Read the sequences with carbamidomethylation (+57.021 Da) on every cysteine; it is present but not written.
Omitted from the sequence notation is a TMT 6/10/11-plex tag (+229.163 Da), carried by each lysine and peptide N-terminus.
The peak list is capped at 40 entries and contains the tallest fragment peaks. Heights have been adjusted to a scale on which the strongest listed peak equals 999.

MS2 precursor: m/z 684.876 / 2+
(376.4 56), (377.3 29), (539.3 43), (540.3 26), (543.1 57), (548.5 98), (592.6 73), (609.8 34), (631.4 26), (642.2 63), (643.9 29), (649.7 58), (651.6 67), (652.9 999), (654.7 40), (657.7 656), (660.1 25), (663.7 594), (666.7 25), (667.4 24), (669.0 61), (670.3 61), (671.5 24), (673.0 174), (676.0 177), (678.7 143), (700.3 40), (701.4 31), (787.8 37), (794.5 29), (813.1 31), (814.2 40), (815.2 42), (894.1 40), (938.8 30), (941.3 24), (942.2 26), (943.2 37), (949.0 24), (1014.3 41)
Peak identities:
676.0	p-H2O++
548.5	y3
376.4	y1
Call: DSM[Oxidation]LETAK
How sure: about even, 50%

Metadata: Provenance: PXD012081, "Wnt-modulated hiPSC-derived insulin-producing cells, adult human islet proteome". The sample material stems from Homo sapiens. Conditions of this sample: run type: fraction series; material: hiPSC-derived pancreatic endocrine cells and adult pancreatic islets (mixed in TMT pool); extract: basic pH reversed-phase peptide fraction. The proteins were cleaved with trypsin. Acquisition: CID on Orbitrap Fusion. Expect fragment mass errors of up to 0.5 m/z.